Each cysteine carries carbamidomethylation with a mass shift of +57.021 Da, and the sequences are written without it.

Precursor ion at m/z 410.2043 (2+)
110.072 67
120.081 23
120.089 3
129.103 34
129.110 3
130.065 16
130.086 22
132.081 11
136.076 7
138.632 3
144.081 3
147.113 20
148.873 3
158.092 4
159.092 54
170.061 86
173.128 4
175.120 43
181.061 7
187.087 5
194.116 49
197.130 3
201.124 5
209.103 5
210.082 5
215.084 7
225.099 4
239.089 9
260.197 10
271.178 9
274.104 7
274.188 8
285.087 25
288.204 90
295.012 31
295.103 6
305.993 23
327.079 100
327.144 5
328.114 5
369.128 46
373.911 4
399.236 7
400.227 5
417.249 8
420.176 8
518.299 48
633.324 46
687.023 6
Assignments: 175.120: y1 +R | 288.204: y2 +I | 417.249: y3 +E | 518.299: y4 +T | 633.324: y5 +D | 158.092: y1-NH3 | 271.178: y2-NH3 | 399.236: y3-H2O | 400.227: y3-NH3 | 159.092: Imm-W
Sequence: WDTEIR
Confidence: 0.99
Modifications: none; Calculated monoisotopic mass: 818.3923 Da; Precursor mass error: +2.2 ppm; Bond coverage: 5 of 5; Measured neutral mass: 818.394 Da; Stretches of unproven order: none

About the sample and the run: Source organism: Homo sapiens. The digest was prepared with trypsin. Fragmentation was carried out by HCD.